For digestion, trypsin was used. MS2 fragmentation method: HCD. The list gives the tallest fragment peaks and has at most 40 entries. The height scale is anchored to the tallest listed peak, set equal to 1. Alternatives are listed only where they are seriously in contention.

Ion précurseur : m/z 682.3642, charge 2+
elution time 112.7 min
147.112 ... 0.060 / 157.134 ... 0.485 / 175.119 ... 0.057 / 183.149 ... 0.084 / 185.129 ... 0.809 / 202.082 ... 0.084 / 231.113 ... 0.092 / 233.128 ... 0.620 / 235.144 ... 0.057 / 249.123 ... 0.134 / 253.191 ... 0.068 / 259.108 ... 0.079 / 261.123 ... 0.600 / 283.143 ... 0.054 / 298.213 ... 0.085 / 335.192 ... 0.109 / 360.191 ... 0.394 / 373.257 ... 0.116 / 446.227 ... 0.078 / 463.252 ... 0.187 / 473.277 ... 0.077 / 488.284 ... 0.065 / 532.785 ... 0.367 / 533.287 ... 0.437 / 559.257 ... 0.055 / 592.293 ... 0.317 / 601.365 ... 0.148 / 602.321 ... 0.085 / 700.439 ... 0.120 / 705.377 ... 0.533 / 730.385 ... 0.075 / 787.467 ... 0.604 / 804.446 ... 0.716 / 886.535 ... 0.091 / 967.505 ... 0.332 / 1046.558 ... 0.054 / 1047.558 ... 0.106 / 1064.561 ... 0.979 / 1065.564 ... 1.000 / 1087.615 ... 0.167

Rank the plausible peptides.
EFSNVSVIDVVR
Confidence: secure

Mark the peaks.
y1 175.119, y3 373.257, y4 488.284, y5 601.365, y6 700.439, y7 787.467, y8 886.535, y10 1087.615, b2-H2O 259.108, b5-H2O 559.257, a2 249.123
Looks chimeric with: ALIPYVIEQTSK, 2+, precursor 681.39. Ions: y1 147.112, b2 185.129, b3 298.213, y3 335.192, y4 463.252, y5 592.293, y6 705.377, y7 804.446, y8 967.505, y9 1064.561